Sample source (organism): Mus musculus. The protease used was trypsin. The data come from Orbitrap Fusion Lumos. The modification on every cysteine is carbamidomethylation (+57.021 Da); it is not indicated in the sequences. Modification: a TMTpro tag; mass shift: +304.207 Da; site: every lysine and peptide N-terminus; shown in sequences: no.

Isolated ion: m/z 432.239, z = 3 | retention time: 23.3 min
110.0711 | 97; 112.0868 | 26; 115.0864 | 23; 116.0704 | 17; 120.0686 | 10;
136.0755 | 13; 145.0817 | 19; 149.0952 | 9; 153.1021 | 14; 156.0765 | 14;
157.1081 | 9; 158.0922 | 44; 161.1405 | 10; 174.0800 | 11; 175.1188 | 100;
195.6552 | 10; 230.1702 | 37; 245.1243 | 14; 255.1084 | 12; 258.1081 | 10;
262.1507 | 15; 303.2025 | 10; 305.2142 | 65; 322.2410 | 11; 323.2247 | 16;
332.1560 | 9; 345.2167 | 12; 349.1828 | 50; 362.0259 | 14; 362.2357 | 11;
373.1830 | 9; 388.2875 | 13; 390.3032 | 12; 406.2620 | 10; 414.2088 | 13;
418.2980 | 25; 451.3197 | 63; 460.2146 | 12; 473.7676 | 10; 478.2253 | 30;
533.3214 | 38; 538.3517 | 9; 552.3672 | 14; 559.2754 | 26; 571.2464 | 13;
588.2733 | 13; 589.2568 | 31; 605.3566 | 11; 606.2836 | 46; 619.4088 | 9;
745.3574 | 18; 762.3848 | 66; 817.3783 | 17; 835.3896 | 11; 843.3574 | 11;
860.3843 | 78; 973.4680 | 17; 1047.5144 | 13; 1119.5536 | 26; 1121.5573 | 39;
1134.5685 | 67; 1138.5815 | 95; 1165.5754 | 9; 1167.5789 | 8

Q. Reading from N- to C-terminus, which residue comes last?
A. Arginine (R)

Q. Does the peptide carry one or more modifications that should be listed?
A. No reportable modification.

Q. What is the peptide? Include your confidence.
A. {"IDRQESSR": 0.99}

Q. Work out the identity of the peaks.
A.
112.0868	imm(R-NH3)
157.1081	y1-H2O
158.0922	y1-NH3
175.1188	y1
245.1243	y2-NH3
262.1507	y2
305.2142	tag ion
332.1560	y3-NH3
345.2167	b3++
349.1828	y3
373.1830	y6-NH3++
390.3032	a1
414.2088	internal RQE
418.2980	b1
460.2146	y4-H2O
473.7676	b5++
478.2253	y4
533.3214	b2
588.2733	y5-H2O
589.2568	y5-NH3
606.2836	y5
745.3574	y6-NH3
762.3848	y6
860.3843	y7-NH3